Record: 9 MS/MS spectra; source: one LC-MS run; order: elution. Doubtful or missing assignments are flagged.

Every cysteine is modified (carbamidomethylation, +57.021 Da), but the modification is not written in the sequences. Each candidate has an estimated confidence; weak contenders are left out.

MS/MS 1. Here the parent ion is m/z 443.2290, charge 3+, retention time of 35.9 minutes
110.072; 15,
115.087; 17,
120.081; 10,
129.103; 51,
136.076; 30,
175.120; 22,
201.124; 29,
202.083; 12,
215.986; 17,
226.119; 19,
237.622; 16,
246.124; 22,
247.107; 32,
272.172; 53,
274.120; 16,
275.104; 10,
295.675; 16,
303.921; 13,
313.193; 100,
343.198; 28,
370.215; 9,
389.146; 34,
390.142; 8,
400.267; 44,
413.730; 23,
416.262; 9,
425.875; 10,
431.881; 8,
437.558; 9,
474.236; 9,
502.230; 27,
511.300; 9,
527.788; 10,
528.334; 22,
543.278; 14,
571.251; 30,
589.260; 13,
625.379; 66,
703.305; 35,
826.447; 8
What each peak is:
136.076 → imm. Y
175.120 → y1
201.124 → int IS
202.083 → int SN
226.119 → int PQ
272.172 → y2
274.120 → b2-H2O
275.104 → b2-NH3
313.193 → y5 2+
370.215 → y6 2+
389.146 → b3
400.267 → y3
413.730 → y7 2+
437.558 → parent-NH3 3+
474.236 → a4
502.230 → b4
511.300 → y4-NH3
571.251 → b5-H2O
589.260 → b5
625.379 → y5
703.305 → b6
826.447 → y7
Peptide: QYD[Dehydrated]ISNPQKPR
Reliability: probable, 85%
Monoisotopic mass: 1326.6680 Da
Precursor neutral mass: 1326.665 Da
Stretches of unproven order: Q1-D3, P7-Q8

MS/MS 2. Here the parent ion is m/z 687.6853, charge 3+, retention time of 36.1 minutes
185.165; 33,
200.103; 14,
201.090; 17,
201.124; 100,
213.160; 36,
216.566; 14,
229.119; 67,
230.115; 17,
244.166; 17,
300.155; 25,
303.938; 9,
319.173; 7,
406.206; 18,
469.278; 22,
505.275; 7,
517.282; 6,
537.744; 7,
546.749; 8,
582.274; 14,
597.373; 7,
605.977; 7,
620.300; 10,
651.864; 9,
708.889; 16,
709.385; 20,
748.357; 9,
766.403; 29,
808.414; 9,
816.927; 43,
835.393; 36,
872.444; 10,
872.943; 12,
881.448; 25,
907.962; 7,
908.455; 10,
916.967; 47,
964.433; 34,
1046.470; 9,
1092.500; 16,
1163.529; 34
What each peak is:
200.103 → int QA
201.124 → a2
229.119 → b2
244.166 → y2
300.155 → b3
469.278 → y4
597.373 → y5
651.864 → y11 2+
708.889 → y12 2+
709.385 → y12 2+ 13C
766.403 → y13 2+
808.414 → y14-NH3 2+
816.927 → y14 2+
872.444 → y15-H2O 2+
872.943 → y15-NH3 2+
881.448 → y15 2+
907.962 → y16-H2O 2+
908.455 → y16-NH3 2+
916.967 → y16 2+
Peptide: DLAETN[Deamidated]NQHQQALKPQPK
Reliability: possible, 55%
Also possible: DLAETNN[Deamidated]QHQQALKPQPK [unlikely, 35%]
The doubt is over which residue is modified.
Organism: Mus musculus
Precursor neutral mass: 2060.034 Da

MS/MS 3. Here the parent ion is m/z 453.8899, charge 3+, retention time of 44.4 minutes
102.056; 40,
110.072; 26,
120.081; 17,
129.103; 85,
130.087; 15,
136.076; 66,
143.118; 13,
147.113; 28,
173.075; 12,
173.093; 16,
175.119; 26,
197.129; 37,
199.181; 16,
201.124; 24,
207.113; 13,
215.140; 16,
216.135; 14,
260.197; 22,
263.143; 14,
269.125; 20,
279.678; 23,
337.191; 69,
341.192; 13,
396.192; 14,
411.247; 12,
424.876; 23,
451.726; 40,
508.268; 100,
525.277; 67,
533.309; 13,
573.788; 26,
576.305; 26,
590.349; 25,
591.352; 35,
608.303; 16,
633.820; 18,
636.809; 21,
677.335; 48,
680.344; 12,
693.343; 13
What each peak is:
175.119 → y1
279.678 → y4 2+
337.191 → y5 2+
424.876 → y11 3+
451.726 → y7 2+
508.268 → y8 2+
573.788 → y9 2+
608.303 → y10 2+
636.809 → y11 2+
Peptide: SGS[Dehydrated]MLNDDRLNR
Reliability: probable, 90%
Monoisotopic mass: 1358.6361 Da
Organism: Mus musculus
Precursor neutral mass: 1358.648 Da
Stretches of unproven order: N6-D7, R9-N11

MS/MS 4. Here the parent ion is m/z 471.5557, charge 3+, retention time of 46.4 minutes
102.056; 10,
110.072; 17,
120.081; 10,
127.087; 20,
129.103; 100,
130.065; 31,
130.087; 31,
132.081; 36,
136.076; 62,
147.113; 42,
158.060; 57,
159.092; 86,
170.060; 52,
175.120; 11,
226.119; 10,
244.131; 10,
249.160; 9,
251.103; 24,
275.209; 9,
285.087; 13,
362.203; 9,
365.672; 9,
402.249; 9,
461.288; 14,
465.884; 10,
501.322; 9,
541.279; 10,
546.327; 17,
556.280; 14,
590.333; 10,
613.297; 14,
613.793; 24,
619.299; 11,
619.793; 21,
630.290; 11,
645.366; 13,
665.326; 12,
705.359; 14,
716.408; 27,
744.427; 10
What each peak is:
102.056 → imm. E
129.103 → y1-H2O
130.087 → y1-NH3
136.076 → imm. Y
147.113 → y1
159.092 → imm. W
275.209 → y2
461.288 → y3
465.884 → parent-NH3 3+
556.280 → y8 2+
590.333 → y4
613.793 → y9 2+
705.359 → y5
Peptide: WDYDKN[Deamidated]EWKK
Reliability: confident, 99%
Monoisotopic mass: 1411.6408 Da
Organism: Mus musculus
Precursor neutral mass: 1411.645 Da
Stretches of unproven order: Y3-K5

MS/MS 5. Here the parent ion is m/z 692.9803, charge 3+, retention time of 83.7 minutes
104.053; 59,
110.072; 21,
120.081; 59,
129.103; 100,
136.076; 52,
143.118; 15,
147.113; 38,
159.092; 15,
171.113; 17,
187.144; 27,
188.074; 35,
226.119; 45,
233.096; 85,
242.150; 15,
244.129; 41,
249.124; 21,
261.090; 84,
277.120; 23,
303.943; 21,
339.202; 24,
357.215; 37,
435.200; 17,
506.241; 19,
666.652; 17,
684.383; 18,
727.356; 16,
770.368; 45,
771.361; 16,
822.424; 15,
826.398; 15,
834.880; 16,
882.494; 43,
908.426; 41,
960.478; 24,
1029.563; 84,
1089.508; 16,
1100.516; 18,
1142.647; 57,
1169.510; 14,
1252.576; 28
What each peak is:
104.053 → imm. M
110.072 → imm. H
120.081 → imm. F
129.103 → y1-H2O
136.076 → imm. Y
147.113 → y1
233.096 → a2
249.124 → int EF-CO
261.090 → b2
277.120 → int EF
435.200 → y3
506.241 → y4
770.368 → y13 2+
834.880 → y14 2+
908.426 → y15 2+
960.478 → y8
1089.508 → y9
1252.576 → y10
Peptide: MEFESSLYEGHFLACQK with an M+1 precursor
Reliability: confident, 99%
Monoisotopic mass: 2074.9128 Da
Organism: Mus musculus
Precursor neutral mass: 2075.919 Da (M+1 peak)
Stretches of unproven order: M1-E2, S5-L7, G10-L13, C15-Q16

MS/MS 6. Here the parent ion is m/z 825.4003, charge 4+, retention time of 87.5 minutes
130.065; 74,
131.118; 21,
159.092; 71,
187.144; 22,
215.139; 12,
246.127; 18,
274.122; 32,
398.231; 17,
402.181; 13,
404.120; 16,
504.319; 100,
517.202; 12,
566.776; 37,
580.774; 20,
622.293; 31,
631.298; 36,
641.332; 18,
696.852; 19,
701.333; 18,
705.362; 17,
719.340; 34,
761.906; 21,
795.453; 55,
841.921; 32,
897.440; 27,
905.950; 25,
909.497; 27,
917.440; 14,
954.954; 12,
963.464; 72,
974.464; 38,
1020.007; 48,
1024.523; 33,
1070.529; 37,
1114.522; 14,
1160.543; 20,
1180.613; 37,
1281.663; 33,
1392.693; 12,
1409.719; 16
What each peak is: none made
Peptide: unknown
Precursor neutral mass: 3297.572 Da

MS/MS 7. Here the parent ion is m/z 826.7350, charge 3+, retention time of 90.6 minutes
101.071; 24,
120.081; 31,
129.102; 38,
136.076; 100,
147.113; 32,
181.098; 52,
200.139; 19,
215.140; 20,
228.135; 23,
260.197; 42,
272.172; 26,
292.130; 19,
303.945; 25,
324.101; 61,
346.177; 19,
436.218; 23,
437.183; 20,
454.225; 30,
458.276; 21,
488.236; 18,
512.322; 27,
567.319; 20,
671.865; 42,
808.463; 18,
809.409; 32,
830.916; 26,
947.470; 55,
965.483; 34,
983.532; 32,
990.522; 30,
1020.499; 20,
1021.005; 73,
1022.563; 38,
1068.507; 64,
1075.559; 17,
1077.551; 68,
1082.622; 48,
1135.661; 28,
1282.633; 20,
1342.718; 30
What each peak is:
120.081 → imm. F
136.076 → imm. Y
272.172 → y2
324.101 → b2
437.183 → b3
458.276 → y4
1020.499 → y18 2+
1021.005 → y18 2+ 13C
Peptide: YCLFGNNVTLANKFESCSVPR with an M+2 precursor
Reliability: unlikely, 20%
Also possible: YCLFGNN[Deamidated]VTLANKFESCSVPR with an M+1 precursor [unlikely, 10%]; YCLFGN[Deamidated]NVTLANKFESCSVPR with an M+1 precursor [unlikely, 10%]; YCLFGNNVTLAN[Deamidated]KFESCSVPR with an M+1 precursor [unlikely, 10%]
A deamidated peptide is hard to tell from a heavier isotope of the unmodified one.
Precursor neutral mass: 2477.183 Da (M+2 peak)

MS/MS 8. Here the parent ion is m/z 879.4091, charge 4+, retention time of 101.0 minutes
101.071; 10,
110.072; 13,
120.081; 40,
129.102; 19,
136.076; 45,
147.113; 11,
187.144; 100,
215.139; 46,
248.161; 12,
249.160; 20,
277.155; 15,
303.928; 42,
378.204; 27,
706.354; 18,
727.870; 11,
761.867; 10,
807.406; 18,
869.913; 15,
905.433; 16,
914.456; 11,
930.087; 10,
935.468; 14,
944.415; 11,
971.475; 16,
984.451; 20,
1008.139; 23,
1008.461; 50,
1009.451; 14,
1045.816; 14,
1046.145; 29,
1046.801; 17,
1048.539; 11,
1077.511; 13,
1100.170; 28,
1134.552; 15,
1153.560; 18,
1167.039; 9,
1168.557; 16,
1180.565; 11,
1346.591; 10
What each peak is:
110.072 → imm. H
120.081 → imm. F
129.102 → y1-H2O
136.076 → imm. Y
147.113 → y1
187.144 → a2
215.139 → b2
248.161 → y2
249.160 → int LY-CO
277.155 → int LY
378.204 → b3
1008.461 → y27 3+
1046.145 → y28 3+
1153.560 → y21 2+
Peptide: TLYLAYCAN[Deamidated]HPSAVSVLTEHSEDLGEFMETK with an M+1 precursor
Reliability: possible, 50%
Also possible: TLYLAYCANHPSAVSVLTEHSEDLGEFMETK with an M+2 precursor [unlikely, 10%]
A deamidated peptide is hard to tell from a heavier isotope of the unmodified one.
Precursor neutral mass: 3513.607 Da (M+1 peak)

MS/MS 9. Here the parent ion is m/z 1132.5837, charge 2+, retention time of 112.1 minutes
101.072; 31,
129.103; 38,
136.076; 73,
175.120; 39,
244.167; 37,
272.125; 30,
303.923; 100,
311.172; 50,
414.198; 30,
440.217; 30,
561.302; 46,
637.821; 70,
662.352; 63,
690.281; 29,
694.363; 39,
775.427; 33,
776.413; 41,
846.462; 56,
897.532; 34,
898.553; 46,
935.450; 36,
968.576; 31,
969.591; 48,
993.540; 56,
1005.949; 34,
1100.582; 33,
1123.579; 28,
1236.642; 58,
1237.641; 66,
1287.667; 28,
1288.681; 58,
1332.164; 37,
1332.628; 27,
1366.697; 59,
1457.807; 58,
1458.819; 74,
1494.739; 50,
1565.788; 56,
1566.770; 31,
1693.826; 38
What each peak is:
101.072 → a2
175.120 → y1
311.172 → b4-H2O
561.302 → y5
662.352 → y6
775.427 → y7
846.462 → y8
993.540 → y9
1123.579 → parent-NH3 2+
1236.642 → y11
1237.641 → y11 13C
1494.739 → y13
1565.788 → y14
1693.826 → y15
Peptide: AGLSLQQAQ[Deamidated]EGWFALTGSELR with an M+1 precursor
Reliability: probable, 90%
Monoisotopic mass: 2262.1281 Da
Organism: Mus musculus
Precursor neutral mass: 2263.153 Da (M+1 peak)
Stretches of unproven order: A1-Q6, Q9-E10, G11-W12, G17-L20

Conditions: In terms of species, the sample is from Mus musculus. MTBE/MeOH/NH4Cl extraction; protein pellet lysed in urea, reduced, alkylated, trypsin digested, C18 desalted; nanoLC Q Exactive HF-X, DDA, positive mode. Sample details: genotype: wild type; health: healthy. The enzyme used for digestion was trypsin. Fragmentation: HCD; instrument: Q Exactive HF-X.